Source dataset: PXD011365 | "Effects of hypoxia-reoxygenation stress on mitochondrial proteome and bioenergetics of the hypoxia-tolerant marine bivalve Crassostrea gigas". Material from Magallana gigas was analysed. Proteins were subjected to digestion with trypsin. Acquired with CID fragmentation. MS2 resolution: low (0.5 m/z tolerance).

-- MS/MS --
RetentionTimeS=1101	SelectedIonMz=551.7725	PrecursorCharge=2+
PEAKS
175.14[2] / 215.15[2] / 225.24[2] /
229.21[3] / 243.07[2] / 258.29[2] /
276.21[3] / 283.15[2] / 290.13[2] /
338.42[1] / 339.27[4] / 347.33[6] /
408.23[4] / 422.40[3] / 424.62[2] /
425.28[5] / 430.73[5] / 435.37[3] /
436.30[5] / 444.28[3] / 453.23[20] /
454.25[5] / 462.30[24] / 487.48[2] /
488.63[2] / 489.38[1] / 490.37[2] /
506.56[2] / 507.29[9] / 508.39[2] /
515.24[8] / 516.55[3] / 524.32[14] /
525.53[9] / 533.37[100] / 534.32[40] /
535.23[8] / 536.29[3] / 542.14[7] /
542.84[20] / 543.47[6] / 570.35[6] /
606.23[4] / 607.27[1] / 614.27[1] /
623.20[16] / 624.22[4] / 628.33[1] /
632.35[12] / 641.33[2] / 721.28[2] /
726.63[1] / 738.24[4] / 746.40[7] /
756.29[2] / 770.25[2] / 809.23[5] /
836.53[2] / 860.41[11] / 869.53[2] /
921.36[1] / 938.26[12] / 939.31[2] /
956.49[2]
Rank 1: ELNNVADAEK
Conf.: secure
PTMs: none
Monoisotopic mass: 1101.5302 Da
Share of listed intensity explained: 62%
Bond coverage: 8 of 9
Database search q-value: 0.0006
Observed mass: 1101.530 Da
Peak assignments: 225.24 [b2-18], 276.21 [y2], 339.27 [b3-18], 347.33 [y3], 430.73 [y8^2], 444.28 [y4-18], 453.23 [b4-18], 462.30 [y4], 487.48 [y9^2], 515.24 [y5-18], 533.37 [y5], 534.32 [y5+i], 542.84 [precursor-18^2], 570.35 [b5], 632.35 [y6], 746.40 [y7], 756.29 [b7], 860.41 [y8]